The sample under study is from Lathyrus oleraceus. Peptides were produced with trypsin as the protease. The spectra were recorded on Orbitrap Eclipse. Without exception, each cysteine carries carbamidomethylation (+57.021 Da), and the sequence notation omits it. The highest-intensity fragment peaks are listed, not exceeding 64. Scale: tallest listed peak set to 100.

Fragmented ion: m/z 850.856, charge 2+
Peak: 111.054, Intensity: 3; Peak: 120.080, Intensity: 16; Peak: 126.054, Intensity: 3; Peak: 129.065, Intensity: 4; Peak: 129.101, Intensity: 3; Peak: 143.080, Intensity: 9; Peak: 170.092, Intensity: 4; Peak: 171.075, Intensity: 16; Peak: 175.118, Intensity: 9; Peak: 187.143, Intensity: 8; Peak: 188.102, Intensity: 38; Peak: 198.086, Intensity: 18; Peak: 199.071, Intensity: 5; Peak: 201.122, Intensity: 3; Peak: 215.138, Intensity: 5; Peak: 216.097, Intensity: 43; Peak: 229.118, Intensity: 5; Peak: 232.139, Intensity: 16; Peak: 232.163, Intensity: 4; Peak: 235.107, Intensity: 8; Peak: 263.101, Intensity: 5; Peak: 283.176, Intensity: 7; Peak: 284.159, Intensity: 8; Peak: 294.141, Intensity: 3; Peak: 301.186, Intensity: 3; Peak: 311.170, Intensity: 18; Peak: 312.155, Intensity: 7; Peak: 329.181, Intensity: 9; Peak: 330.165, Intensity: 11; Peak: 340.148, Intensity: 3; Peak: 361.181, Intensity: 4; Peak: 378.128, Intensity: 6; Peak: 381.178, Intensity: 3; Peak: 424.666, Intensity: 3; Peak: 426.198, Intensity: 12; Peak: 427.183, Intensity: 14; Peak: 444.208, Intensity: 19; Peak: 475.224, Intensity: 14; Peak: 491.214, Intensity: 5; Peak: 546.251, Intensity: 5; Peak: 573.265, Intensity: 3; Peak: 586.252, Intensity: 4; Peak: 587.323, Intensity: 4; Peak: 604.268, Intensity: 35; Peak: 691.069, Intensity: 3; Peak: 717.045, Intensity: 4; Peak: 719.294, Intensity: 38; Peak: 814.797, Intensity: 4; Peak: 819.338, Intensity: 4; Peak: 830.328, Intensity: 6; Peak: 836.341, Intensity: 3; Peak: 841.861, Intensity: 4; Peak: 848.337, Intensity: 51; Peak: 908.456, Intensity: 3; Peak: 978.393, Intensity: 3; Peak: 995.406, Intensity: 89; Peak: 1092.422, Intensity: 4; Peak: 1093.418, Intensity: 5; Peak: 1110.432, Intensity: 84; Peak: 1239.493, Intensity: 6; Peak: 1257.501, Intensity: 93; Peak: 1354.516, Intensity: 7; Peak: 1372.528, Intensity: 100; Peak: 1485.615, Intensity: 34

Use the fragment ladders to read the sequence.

Given a precursor m/z of 850.856 and a charge of 2+, the neutral mass equals 1699.697 Da.

y-ion series, C-terminus onward, starting at 19.018 (water plus a proton):
y1 175.118: +156.100 = R
y2 232.139: +57.021 = G
y3 361.181: +129.042 = E
y4 475.224: +114.043 = N
y5 604.268: +129.044 = E
y6 719.294: +115.026 = D
y7 848.337: +129.043 = E
y8 995.406: +147.069 = F
y9 1110.432: +115.026 = D
y10 1257.501: +147.069 = F
y11 1372.528: +115.027 = D
y12 1485.615: +113.087 = L/I
Interval from the last y ion to the full peptide (MH+): 215.09 = tentatively N + T, or Q + S, order unknown

For the b series, read from the N-terminus and start from a proton (1.007):
b2 216.097: +215.090 = tentatively N + T, or Q + S, order unknown
b3 329.181: +113.084 = L/I
b4 444.208: +115.027 = D

From these steps alone: [215.090]LDFDFEDENEGR. I and L are not distinguished.

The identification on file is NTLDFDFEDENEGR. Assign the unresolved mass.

215.090 Da is NT, whose residues add up to 215.091.
Calculated mass 1699.696 Da; observed 1699.697 Da.

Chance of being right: 99%
Assignments: immonium F at 120.080; y1 at 175.118; int TL-CO at 187.143; a2 at 188.102; b2-H2O at 198.086; b2-NH3 at 199.071; int LD-CO at 201.122; int TL at 215.138; b2 at 216.097; int LD at 229.118; y2 at 232.139; int DF-CO at 235.107; int DF at 263.101; a3 at 301.186; b3-H2O at 311.170; b3-NH3 at 312.155; b3 at 329.181; int TLD at 330.165; y3 at 361.181; int DFD at 378.128; b4-H2O at 426.198; b4-NH3 at 427.183; b4 at 444.208; y4 at 475.224; int LDFD at 491.214; b5-H2O at 573.265; y5-H2O at 586.252; y5 at 604.268; y6 at 719.294; y7-H2O at 830.328; b7-NH3 at 836.341; y7 at 848.337; y8 at 995.406; y9-H2O at 1092.422; y9 at 1110.432; y10-H2O at 1239.493; y10 at 1257.501; y11-H2O at 1354.516; y11 at 1372.528; y12 at 1485.615